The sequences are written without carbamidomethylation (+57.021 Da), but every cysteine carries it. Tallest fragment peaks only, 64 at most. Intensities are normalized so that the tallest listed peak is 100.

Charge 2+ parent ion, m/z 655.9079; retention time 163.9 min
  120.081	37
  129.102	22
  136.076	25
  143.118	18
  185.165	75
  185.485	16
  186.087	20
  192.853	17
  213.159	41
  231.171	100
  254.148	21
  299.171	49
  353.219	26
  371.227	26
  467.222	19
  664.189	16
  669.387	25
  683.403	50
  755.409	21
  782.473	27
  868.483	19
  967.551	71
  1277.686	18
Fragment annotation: {"y2 +LV": 231.171, "b2 +VL": 213.159, "b4 +SA": 371.227, "b7 +LQA": 683.403, "b8 +V": 782.473, "b10 +QG": 967.551, "b4-H2O": 353.219, "a2": 185.165, "int QG": 186.087, "int QAV": 299.171}
Top candidate: VLSALQAVQGLLV
Assignment confidence: confident, 99%
Runners-up: none close
Taxon: Homo sapiens

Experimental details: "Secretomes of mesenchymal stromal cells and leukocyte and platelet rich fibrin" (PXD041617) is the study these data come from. The analysed material came from Homo sapiens. Conditions of this sample: material: L-PRF conditioned medium; extract: conditioned medium, 3 kDa ultrafiltration. The proteins underwent trypsin digestion. The mass spectrometer used was LTQ Orbitrap Elite, with HCD as the fragmentation method.